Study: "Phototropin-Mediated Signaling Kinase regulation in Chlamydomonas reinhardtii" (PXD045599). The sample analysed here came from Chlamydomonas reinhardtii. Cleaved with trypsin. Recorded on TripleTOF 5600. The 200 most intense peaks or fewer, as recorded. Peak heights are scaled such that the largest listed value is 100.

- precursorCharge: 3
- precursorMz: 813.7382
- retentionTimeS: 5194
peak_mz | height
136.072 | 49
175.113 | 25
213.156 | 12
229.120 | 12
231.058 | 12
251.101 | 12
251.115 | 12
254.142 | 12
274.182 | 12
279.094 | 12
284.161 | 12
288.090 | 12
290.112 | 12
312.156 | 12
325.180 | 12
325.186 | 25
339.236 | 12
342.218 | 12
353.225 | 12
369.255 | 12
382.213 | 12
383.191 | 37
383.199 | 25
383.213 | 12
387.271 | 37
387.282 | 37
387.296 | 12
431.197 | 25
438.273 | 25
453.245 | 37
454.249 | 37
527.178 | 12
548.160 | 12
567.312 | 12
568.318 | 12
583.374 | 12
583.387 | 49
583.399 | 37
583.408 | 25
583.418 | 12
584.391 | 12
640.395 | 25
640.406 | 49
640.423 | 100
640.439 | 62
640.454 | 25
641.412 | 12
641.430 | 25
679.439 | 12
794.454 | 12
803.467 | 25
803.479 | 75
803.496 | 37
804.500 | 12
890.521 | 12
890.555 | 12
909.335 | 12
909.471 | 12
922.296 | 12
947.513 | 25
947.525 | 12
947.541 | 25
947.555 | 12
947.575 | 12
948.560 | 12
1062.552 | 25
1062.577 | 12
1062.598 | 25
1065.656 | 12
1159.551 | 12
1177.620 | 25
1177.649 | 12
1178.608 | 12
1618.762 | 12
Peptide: QSIAALLDDGDYDDGSYGPVLVR - probable, 90%
Modifications: none
Molecular formula: C106H163N27O39
Monoisotopic mass: 2438.1601 Da
Precursor error: +13.4 ppm
Bonds covered: 8 of 22
Protein: Cytochrome c peroxidase, mitochondrial (CHLRE_09g401886v5, A0A2K3DF40)
Location: 115-137
Fragment assignments:
- 136.072: imm Y
- 274.182: y2
- 312.156: b3-NH3
- 382.213: b4-H2O
- 383.191: b4-NH3
- 387.271: y3
- 453.245: b5-H2O
- 567.312: b6-NH3
- 583.387: y5
- 640.406: y6
- 794.454: b8-H2O
- 803.479: y7
- 890.521: y8
- 909.471: b9-H2O
- 947.525: y9
- 1062.552: y10
- 1159.551: y11-H2O